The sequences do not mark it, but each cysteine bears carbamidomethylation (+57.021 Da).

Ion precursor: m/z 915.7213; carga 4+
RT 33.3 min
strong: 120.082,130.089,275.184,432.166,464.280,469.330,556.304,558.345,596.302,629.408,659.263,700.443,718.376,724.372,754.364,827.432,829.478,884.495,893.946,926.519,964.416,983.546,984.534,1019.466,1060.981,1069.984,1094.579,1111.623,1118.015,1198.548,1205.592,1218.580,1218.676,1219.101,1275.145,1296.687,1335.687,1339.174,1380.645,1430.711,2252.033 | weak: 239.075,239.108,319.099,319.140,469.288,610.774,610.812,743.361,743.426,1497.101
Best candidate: FIKEEAANFDVDHSTFEGTLLAIQGPEAAGLLQK
Probability: 90%
Runners-up: none
Formula: C165H255N41O53
Monoisotopic mass: 3658.8519 Da
Intensity explained: 60%
Residues whose order the peaks leave open: F1-A6, A7-G18, L21-A22, A29-K34
Explained peaks: Imm-F = 120.082, y1-17 = 130.089, y11^2 = 556.304, y6 = 629.408, y7 = 700.443, b6 = 718.376, y8 = 829.478, y9 = 926.519, y10 = 983.546, b18^2 = 1019.466, b19-18^2 = 1060.981, b19^2 = 1069.984, y11-17 = 1094.579, y11 = 1111.623, b20-17^2 = 1118.015, b22^2 = 1218.580, b23^2 = 1275.145, y25-18^2 = 1296.687, b24^2 = 1339.174, b20 = 2252.033

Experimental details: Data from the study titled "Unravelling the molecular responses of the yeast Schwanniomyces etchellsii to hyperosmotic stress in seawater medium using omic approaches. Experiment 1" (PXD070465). Experimental condition: organism: Schwanniomyces etchellsii; strain: CECT 11406; material: yeast cells. The digestion used trypsin. Instrument for these spectra: TripleTOF 6600+.